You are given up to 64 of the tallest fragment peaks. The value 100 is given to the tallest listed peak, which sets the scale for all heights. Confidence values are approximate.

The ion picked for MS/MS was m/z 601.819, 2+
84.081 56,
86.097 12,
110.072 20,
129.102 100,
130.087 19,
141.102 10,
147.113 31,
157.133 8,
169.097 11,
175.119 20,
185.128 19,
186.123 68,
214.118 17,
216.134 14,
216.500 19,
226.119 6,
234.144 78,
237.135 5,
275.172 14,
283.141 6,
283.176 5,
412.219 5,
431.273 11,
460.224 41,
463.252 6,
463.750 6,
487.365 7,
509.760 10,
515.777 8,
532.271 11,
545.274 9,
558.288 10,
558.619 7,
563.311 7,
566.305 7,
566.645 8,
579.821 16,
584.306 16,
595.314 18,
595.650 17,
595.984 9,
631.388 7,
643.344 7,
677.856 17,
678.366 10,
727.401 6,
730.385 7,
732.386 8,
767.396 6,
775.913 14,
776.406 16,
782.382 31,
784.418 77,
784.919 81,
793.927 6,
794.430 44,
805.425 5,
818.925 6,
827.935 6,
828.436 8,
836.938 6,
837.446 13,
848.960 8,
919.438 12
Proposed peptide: IAVHC(triox)TVRGAK (highly likely, 90%)
Modified residues: trioxidation on C5; Elemental formula: C49H87N17O16S; Monoisotopic mass: 1201.6237 Da; Explained intensity: 34%; Bonds covered: 8 of 10; From protein: Large ribosomal subunit protein uL5 (Rpl11, Q9CXW4); Protein positions: 68-78; Organism: Mus musculus; Neutral mass: 1201.623 Da
Interpreted peaks:
* 129.10 = y1-H2O
* 84.08 = imm K-NH3
* 460.22 = y8++
* 147.11 = y1
* 782.38 = y7
* 110.07 = imm H
* 130.09 = y1-NH3
* 185.13 = b2
* 275.17 = y3
* 86.10 = imm L/I
* 919.44 = y8
* 431.27 = y4
* 509.76 = y9++
* 545.27 = y10++
* 157.13 = a2
* 631.39 = y6

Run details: Taxon: Mus musculus. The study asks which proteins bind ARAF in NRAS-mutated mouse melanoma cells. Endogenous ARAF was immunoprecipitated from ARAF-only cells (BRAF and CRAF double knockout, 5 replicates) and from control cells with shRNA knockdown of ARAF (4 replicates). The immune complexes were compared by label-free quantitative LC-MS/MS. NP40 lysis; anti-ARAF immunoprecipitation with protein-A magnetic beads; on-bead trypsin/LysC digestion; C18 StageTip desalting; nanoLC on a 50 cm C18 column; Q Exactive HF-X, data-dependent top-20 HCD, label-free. Digestion enzyme: trypsin. Peptides were fragmented with HCD and the spectra were recorded on Q Exactive HF-X.